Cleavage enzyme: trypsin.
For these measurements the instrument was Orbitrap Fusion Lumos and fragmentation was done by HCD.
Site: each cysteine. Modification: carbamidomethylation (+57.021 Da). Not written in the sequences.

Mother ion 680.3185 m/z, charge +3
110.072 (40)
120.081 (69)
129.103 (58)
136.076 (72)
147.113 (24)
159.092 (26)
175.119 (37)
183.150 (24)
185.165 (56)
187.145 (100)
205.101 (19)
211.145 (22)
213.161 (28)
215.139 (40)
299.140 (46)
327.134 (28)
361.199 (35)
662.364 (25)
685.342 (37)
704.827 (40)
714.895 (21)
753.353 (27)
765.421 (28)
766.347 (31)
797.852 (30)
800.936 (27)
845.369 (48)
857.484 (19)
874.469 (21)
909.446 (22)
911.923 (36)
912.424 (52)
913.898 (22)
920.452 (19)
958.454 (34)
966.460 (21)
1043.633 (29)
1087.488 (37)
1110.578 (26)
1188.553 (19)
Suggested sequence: VLTMGDFSTELCGGTHASR [90%]
PTMs: only the fixed ones | Share of listed intensity explained: 33% | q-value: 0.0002 | Precursor neutral mass: 2037.934 Da
Explained peaks: {"110.07": "immonium H", "120.08": "immonium F", "175.12": "y1", "185.17": "a2", "213.16": "b2", "685.34": "y7", "797.85": "y15 2+", "845.37": "y8", "913.90": "y17 2+", "958.45": "y9", "1087.49": "y10", "1188.55": "y11"}